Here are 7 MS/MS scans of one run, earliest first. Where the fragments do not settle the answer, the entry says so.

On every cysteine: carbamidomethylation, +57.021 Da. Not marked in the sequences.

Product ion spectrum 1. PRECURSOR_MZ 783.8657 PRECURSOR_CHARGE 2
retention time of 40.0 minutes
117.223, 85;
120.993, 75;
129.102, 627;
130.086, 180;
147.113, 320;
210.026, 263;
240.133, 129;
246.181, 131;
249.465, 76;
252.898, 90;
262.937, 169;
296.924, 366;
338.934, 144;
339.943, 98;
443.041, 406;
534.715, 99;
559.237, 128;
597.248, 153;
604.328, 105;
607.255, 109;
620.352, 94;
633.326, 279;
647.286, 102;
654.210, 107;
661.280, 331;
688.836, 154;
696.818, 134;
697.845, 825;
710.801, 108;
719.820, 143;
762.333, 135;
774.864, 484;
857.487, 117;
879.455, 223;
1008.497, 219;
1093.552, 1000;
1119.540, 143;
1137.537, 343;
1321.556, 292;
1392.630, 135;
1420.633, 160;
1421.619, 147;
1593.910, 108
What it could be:
1. GDEKEEGPVTEQVK with a sodium ion in place of a proton (+21.982 Da); the site is not settled (prob. 90%)
Annotated peaks:
117.223, 85 [none];
120.993, 75 [none];
129.102, 627 [y1-18];
130.086, 180 [y1-17];
147.113, 320 [y1];
210.026, 263 [none];
240.133, 129 [none];
246.181, 131 [y2];
249.465, 76 [none];
252.898, 90 [none];
262.937, 169 [none];
296.924, 366 [none];
338.934, 144 [none];
339.943, 98 [none];
443.041, 406 [none];
534.715, 99 [none];
559.237, 128 [b5];
597.248, 153 [b11^2];
604.328, 105 [y5];
607.255, 109 [none];
620.352, 94 [none];
633.326, 279 [y11^2];
647.286, 102 [none];
654.210, 107 [none];
661.280, 331 [b12^2];
688.836, 154 [y12-18^2];
696.818, 134 [none];
697.845, 825 [y12^2];
710.801, 108 [b13^2];
719.820, 143 [none];
762.333, 135 [none];
774.864, 484 [parent-18^2];
857.487, 117 [y8];
879.455, 223 [none];
1008.497, 219 [y9];
1093.552, 1000 [none];
1119.540, 143 [y10-18];
1137.537, 343 [y10];
1321.556, 292 [b12];
1392.630, 135 [a13];
1420.633, 160 [b13];
1421.619, 147 [none];
1593.910, 108 [none]

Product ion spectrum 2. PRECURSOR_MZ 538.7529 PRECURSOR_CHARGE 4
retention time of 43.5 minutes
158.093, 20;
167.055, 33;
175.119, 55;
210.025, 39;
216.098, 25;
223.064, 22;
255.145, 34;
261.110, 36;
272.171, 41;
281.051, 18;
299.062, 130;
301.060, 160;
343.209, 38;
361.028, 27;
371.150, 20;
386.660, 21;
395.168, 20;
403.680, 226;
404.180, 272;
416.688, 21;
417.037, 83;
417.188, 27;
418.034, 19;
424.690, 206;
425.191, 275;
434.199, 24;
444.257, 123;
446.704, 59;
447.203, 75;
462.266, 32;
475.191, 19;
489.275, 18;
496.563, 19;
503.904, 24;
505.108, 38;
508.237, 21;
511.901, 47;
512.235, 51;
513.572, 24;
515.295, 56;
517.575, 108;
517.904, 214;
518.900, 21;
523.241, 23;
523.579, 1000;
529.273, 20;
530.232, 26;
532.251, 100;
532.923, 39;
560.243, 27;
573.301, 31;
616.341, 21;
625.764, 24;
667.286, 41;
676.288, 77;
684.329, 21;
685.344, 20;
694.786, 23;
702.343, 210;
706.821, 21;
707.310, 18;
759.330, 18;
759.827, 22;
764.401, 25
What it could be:
1. SQESQHTPHSMTPSTATAPR via the M+1 peak (prob. 90%)
Elemental formula: C87H139N29O33S; Cleavages seen: 10 of 19
Annotated peaks:
158.093, 20 [y1-17];
167.055, 33 [none];
175.119, 55 [y1];
210.025, 39 [none];
216.098, 25 [b2];
223.064, 22 [none];
255.145, 34 [y2-17];
261.110, 36 [none];
272.171, 41 [y2];
281.051, 18 [none];
299.062, 130 [none];
301.060, 160 [none];
343.209, 38 [y3];
361.028, 27 [none];
371.150, 20 [none];
386.660, 21 [none];
395.168, 20 [none];
403.680, 226 [none];
404.180, 272 [none];
416.688, 21 [none];
417.037, 83 [none];
417.188, 27 [none];
418.034, 19 [none];
424.690, 206 [none];
425.191, 275 [none];
434.199, 24 [none];
444.257, 123 [y4];
446.704, 59 [none];
447.203, 75 [none];
462.266, 32 [none];
475.191, 19 [none];
489.275, 18 [none];
496.563, 19 [none];
503.904, 24 [none];
505.108, 38 [none];
508.237, 21 [none];
511.901, 47 [none];
512.235, 51 [none];
513.572, 24 [none];
515.295, 56 [y5];
517.575, 108 [none];
517.904, 214 [none];
518.900, 21 [none];
523.241, 23 [none];
523.579, 1000 [none];
529.273, 20 [none];
530.232, 26 [none];
532.251, 100 [none];
532.923, 39 [none];
560.243, 27 [b10^2];
573.301, 31 [none];
616.341, 21 [y6];
625.764, 24 [b11^2];
667.286, 41 [b12-18^2];
676.288, 77 [b12^2];
684.329, 21 [none];
685.344, 20 [none];
694.786, 23 [none];
702.343, 210 [none];
706.821, 21 [none];
707.310, 18 [none];
759.330, 18 [b14-18^2];
759.827, 22 [b14-18^2+i];
764.401, 25 [none]

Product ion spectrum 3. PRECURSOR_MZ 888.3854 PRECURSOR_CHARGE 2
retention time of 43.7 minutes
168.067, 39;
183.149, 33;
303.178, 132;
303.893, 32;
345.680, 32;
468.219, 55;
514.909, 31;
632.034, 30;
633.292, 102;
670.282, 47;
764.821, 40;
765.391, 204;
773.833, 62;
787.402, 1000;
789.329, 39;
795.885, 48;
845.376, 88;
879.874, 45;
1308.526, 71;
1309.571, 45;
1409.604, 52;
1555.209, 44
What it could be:
1. AASHTSDFNPN[Deamidated]AGSDQR (prob. 90%)
Elemental formula: C71H106N24O30; Cleavages seen: 7 of 16
Annotated peaks:
168.067, 39 [none];
183.149, 33 [none];
303.178, 132 [y2];
303.893, 32 [none];
345.680, 32 [none];
468.219, 55 [b5];
514.909, 31 [none];
632.034, 30 [none];
633.292, 102 [y6];
670.282, 47 [b7];
764.821, 40 [y14-18^2];
765.391, 204 [none];
773.833, 62 [y14^2];
787.402, 1000 [none];
789.329, 39 [none];
795.885, 48 [none];
845.376, 88 [y8];
879.874, 45 [parent-17^2];
1308.526, 71 [y12];
1309.571, 45 [none];
1409.604, 52 [y13];
1555.209, 44 [none]

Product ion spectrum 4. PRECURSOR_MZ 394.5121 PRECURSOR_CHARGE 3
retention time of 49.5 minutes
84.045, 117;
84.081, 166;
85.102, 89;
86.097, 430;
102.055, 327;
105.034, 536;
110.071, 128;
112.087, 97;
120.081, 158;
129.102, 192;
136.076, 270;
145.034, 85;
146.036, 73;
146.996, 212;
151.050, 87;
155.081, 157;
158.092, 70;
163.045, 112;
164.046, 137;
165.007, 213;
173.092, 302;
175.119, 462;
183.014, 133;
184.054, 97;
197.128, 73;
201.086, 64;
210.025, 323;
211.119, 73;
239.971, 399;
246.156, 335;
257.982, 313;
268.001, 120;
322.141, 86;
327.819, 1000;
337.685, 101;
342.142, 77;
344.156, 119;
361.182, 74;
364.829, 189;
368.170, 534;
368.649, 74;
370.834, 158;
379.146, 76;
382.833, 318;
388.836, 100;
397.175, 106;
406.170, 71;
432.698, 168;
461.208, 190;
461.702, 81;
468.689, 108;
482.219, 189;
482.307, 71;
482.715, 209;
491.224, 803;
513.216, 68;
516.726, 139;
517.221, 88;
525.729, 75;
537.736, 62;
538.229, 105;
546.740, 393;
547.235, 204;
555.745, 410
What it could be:
1. AEGLQVGQDAR with a calcium ion in place of two protons (+37.947 Da) (unlocalised) (prob. 90%)
Annotated peaks:
84.045, 117 [immonium E-18];
84.081, 166 [none];
85.102, 89 [none];
86.097, 430 [immonium L/I];
102.055, 327 [immonium E];
105.034, 536 [none];
110.071, 128 [none];
112.087, 97 [immonium R-17];
120.081, 158 [none];
129.102, 192 [none];
136.076, 270 [none];
145.034, 85 [none];
146.036, 73 [none];
146.996, 212 [none];
151.050, 87 [none];
155.081, 157 [none];
158.092, 70 [y1-17];
163.045, 112 [none];
164.046, 137 [none];
165.007, 213 [none];
173.092, 302 [a2];
175.119, 462 [y1];
183.014, 133 [none];
184.054, 97 [none];
197.128, 73 [none];
201.086, 64 [b2];
210.025, 323 [none];
211.119, 73 [none];
239.971, 399 [none];
246.156, 335 [y2];
257.982, 313 [none];
268.001, 120 [none];
322.141, 86 [none];
327.819, 1000 [y9^3];
337.685, 101 [none];
342.142, 77 [y6^2];
344.156, 119 [none];
361.182, 74 [none];
364.829, 189 [none];
368.170, 534 [none];
368.649, 74 [none];
370.834, 158 [y10^3];
379.146, 76 [none];
382.833, 318 [none];
388.836, 100 [parent-17^3];
397.175, 106 [none];
406.170, 71 [y7^2];
432.698, 168 [none];
461.208, 190 [none];
461.702, 81 [none];
468.689, 108 [none];
482.219, 189 [b5-17];
482.307, 71 [none];
482.715, 209 [y9-17^2];
491.224, 803 [y9^2];
513.216, 68 [none];
516.726, 139 [none];
517.221, 88 [none];
525.729, 75 [none];
537.736, 62 [none];
538.229, 105 [none];
546.740, 393 [y10-18^2];
547.235, 204 [y10-17^2];
555.745, 410 [y10^2]

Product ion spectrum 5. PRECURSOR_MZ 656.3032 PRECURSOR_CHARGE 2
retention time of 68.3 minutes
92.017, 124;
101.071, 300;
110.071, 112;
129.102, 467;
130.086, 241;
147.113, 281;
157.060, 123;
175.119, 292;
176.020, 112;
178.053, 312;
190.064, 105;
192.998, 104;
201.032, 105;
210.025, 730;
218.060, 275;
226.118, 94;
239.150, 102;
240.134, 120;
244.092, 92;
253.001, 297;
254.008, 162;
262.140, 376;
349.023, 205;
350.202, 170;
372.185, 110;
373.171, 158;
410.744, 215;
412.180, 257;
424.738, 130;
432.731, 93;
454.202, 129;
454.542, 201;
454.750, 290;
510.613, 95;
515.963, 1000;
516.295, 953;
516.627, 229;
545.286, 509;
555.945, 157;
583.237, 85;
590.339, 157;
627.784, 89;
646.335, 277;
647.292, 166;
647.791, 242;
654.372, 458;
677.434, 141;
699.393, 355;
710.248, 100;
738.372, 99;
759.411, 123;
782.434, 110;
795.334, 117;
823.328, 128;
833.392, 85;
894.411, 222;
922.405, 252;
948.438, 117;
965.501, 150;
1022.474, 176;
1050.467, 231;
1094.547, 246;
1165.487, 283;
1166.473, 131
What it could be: no peptide assigned

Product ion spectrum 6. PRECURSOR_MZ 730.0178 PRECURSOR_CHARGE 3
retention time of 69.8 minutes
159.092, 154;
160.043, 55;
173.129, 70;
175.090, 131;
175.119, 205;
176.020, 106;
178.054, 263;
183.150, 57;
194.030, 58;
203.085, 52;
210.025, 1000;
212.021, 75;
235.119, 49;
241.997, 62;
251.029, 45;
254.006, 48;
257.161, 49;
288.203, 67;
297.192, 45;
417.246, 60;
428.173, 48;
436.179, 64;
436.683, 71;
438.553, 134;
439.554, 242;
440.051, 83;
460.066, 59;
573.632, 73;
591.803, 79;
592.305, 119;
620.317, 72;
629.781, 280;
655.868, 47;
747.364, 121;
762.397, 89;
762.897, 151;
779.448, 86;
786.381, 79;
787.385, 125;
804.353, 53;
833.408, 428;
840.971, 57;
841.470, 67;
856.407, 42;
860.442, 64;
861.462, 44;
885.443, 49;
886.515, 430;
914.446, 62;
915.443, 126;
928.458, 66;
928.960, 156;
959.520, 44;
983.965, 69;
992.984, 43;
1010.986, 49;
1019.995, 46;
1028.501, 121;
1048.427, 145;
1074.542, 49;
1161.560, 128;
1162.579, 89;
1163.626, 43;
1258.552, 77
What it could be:
1. MAQSNMPHKSDVLSQDELR via the M+2 peak (prob. 80%)
2. MAQSN[Deamidated]MPHKSDVLSQDELR via the M+1 peak (prob. 15%)
The 1 Da shift has two readings: isotope or deamidation.
Annotated peaks, assuming the first:
159.092, 154 [none];
160.043, 55 [none];
173.129, 70 [none];
175.090, 131 [a2];
175.119, 205 [y1];
176.020, 106 [none];
178.054, 263 [none];
183.150, 57 [none];
194.030, 58 [none];
203.085, 52 [b2];
210.025, 1000 [none];
212.021, 75 [none];
235.119, 49 [none];
241.997, 62 [none];
251.029, 45 [none];
254.006, 48 [none];
257.161, 49 [none];
288.203, 67 [y2];
297.192, 45 [none];
417.246, 60 [y3];
428.173, 48 [none];
436.179, 64 [none];
436.683, 71 [none];
438.553, 134 [none];
439.554, 242 [none];
440.051, 83 [none];
460.066, 59 [none];
573.632, 73 [none];
591.803, 79 [none];
592.305, 119 [none];
620.317, 72 [none];
629.781, 280 [none];
655.868, 47 [none];
747.364, 121 [y6];
762.397, 89 [y13^2];
762.897, 151 [y13^2+i];
779.448, 86 [none];
786.381, 79 [none];
787.385, 125 [none];
804.353, 53 [none];
833.408, 428 [none];
840.971, 57 [none];
841.470, 67 [none];
856.407, 42 [none];
860.442, 64 [y7];
861.462, 44 [none];
885.443, 49 [none];
886.515, 430 [none];
914.446, 62 [none];
915.443, 126 [none];
928.458, 66 [y16^2];
928.960, 156 [y16^2+i];
959.520, 44 [y8];
983.965, 69 [y17-17^2];
992.984, 43 [none];
1010.986, 49 [none];
1019.995, 46 [none];
1028.501, 121 [none];
1048.427, 145 [none];
1074.542, 49 [y9];
1161.560, 128 [none];
1162.579, 89 [none];
1163.626, 43 [none];
1258.552, 77 [none]

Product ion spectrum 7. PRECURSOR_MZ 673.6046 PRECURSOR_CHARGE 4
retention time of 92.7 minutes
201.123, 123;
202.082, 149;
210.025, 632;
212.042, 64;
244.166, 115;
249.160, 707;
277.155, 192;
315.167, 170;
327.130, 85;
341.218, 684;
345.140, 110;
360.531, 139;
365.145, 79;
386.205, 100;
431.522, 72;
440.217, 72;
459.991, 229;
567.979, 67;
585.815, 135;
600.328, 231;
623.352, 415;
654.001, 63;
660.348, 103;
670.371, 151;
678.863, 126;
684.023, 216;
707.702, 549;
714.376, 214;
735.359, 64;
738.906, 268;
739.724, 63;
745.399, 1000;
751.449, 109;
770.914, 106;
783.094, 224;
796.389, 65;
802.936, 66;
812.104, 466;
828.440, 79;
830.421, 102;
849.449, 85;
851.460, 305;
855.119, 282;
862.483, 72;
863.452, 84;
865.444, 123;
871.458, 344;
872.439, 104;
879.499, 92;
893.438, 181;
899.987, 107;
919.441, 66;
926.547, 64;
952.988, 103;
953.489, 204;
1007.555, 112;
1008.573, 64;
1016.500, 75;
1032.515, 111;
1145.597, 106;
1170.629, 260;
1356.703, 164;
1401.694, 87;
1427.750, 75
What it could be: not identified

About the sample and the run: The sample was prepared from Mus musculus. The study seeks factors that silence germline genes in mouse embryonic stem cells, using a genome-wide CRISPR knockout screen with a Dazl-GFP reporter. For proteomics, endogenous USP7 was immunoprecipitated from wild-type and Usp7-knockout embryonic stem cells in three independent experiments. The knockout cells serve as the negative control for identifying USP7 interactors. Sample details: material: embryonic stem cells; genotype: Usp7 knockout; treatment: anti-USP7 immunoprecipitation; extract: USP7 immunoprecipitate. Protein cleavage by trypsin. Measurements were performed with Q Exactive Plus as the instrument.